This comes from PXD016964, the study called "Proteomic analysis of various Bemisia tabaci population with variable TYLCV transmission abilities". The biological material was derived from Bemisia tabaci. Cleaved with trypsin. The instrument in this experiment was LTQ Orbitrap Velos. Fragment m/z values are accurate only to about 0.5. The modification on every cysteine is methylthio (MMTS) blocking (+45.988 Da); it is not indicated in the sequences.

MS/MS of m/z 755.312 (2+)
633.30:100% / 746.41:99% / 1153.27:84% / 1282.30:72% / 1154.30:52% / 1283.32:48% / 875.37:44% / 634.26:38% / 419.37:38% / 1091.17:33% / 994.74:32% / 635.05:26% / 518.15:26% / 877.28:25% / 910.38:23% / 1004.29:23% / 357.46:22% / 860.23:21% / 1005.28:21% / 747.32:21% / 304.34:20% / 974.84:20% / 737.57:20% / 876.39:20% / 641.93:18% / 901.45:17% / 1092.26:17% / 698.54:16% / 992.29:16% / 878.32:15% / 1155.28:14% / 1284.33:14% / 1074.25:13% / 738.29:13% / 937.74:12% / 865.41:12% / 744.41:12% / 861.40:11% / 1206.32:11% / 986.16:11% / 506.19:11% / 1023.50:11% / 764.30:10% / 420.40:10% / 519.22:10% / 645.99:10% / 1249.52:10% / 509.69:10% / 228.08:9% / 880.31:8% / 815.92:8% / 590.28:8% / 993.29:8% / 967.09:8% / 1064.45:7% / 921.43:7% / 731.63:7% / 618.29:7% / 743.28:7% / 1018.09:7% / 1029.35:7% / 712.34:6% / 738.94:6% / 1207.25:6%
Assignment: NLECEELDVDER [confident]
Formula: C59H96N16O26S2 | Theoretical neutral mass: 1508.6123 Da | Source protein: K Homology domain-containing protein (BEMITA_LOCUS978, A0A9P0EW62) | Residues: 1086-1097 | Species: Bemisia tabaci | Observed mass: 1508.609 Da | Residues whose order the peaks leave open: E11-R12
Fragment ions: y2+ (304.34) | y3+ (419.37) | y4+ (518.15) | y5+ (633.30) | y7+ (875.37) | y8+ (1004.29) | y9+ (1153.27) | y10+ (1282.30) | y10++ (641.93) | y11++ (698.54) | b2+ (228.08) | b4+ (506.19) | b6+ (764.30) | b7+ (877.28) | b8+ (992.29) | b9+ (1091.17) | b10+ (1206.32) | b5-NH3+ (618.29) | b7-NH3+ (860.23) | b9-NH3+ (1074.25) | y3+ isotope (420.40) | y4+ isotope (519.22) | y5+ isotope (634.26) | b7-NH3+ isotope (861.40) | y7+ isotope (876.39) | b7+ isotope (878.32) | b8+ isotope (993.29) | b9+ isotope (1092.26) | y9+ isotope (1154.30) | b10+ isotope (1207.25) | y10+ isotope (1283.32)